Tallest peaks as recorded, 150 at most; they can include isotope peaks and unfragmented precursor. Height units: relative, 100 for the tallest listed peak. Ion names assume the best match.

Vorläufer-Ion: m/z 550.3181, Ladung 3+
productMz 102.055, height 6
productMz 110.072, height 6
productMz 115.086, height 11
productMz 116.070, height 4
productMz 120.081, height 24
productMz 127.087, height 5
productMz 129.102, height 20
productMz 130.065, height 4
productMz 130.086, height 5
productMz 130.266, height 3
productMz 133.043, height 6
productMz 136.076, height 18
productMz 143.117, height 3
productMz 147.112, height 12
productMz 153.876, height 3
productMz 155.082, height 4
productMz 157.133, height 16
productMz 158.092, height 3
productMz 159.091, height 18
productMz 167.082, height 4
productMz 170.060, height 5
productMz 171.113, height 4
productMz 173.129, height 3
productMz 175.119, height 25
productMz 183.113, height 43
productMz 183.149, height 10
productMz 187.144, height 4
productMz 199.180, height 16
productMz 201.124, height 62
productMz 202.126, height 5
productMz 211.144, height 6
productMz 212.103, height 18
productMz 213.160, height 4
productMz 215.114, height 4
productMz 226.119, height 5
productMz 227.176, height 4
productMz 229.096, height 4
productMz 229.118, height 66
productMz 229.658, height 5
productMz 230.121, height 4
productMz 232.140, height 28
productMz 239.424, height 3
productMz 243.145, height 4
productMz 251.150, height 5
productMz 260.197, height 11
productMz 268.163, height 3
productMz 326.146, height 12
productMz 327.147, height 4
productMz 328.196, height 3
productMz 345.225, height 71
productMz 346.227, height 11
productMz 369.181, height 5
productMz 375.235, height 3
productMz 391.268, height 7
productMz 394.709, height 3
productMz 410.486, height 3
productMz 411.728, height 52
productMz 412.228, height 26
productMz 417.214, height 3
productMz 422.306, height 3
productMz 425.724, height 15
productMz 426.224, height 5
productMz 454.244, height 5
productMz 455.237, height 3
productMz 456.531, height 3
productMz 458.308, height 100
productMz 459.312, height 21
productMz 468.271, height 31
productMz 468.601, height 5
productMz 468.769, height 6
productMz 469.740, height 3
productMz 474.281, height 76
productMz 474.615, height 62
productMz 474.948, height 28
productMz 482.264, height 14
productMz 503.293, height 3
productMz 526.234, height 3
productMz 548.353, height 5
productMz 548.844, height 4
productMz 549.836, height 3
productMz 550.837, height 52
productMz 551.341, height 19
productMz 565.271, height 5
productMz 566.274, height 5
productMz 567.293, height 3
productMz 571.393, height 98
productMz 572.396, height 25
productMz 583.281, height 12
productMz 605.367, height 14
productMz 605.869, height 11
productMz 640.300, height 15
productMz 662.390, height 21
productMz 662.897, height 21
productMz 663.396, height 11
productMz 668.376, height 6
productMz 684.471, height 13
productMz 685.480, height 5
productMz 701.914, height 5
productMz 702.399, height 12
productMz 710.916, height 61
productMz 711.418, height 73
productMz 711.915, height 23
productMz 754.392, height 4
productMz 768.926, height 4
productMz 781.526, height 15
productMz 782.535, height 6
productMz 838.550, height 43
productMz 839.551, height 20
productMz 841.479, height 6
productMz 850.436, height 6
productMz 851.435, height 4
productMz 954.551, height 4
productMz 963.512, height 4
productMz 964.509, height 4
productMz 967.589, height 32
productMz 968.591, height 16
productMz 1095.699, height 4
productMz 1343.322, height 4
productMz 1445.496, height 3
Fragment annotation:
| m/z | ion |
|---|---|
| 102.06 | imm E |
| 127.09 | internal GP-CO |
| 143.12 | internal LG-CO |
| 155.08 | internal GP |
| 158.09 | y1-NH3 |
| 171.11 | internal LG |
| 175.12 | y1 |
| 183.15 | internal PI-CO |
| 199.18 | internal IL-CO |
| 201.12 | a2 |
| 202.13 | a2+i |
| 211.14 | internal PI |
| 212.10 | internal PN |
| 215.11 | y2-NH3 |
| 227.18 | internal IL |
| 229.12 | b2 |
| 229.66 | y4²⁺ |
| 230.12 | b2+i |
| 232.14 | y2 |
| 243.15 | internal NK |
| 268.16 | internal GPI |
| 326.15 | internal PNN |
| 327.15 | internal PNN+i |
| 328.20 | y3-NH3 |
| 345.23 | y3 |
| 346.23 | y3+i |
| 391.27 | y7²⁺ |
| 458.31 | y4 |
| 459.31 | y4+i |
| 474.28 | y13³⁺ |
| 474.62 | y13³⁺+i |
| 474.95 | y13³⁺+2i |
| 548.35 | y10²⁺ |
| 571.39 | y5 |
| 572.40 | y5+i |
| 583.28 | internal PNNKE |
| 605.37 | y11²⁺ |
| 605.87 | y11²⁺+i |
| 640.30 | internal PNNKEG |
| 662.39 | y12²⁺ |
| 662.90 | y12²⁺+i |
| 663.40 | y12²⁺+2i |
| 684.47 | y6 |
| 685.48 | y6+i |
| 701.91 | y13-H2O²⁺ |
| 702.40 | y13-NH3²⁺ |
| 710.92 | y13²⁺ |
| 711.42 | y13²⁺+i |
| 711.92 | y13²⁺+2i |
| 781.53 | y7 |
| 782.54 | y7+i |
| 838.55 | y8 |
| 839.55 | y8+i |
| 967.59 | y9 |
| 968.59 | y9+i |
Putative peptide: LDPNNKEGPILILGR
How sure: 99%
Other candidates: none
Formula: C73H125N21O22 | Calculated mass: 1647.9308 Da | Error: +1.0 ppm | Bond coverage: 13 of 14 | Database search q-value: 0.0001 | Measured neutral mass: 1647.932 Da

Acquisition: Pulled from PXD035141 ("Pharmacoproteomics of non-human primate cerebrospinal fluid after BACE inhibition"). Organism(s): Macaca mulatta. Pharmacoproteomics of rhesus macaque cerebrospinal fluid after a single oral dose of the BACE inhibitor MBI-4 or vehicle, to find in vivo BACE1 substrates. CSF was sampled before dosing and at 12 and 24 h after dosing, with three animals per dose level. Sample details: material: cerebrospinal fluid. Enzyme: trypsin. The spectra come from Q Exactive, and fragmentation was by HCD.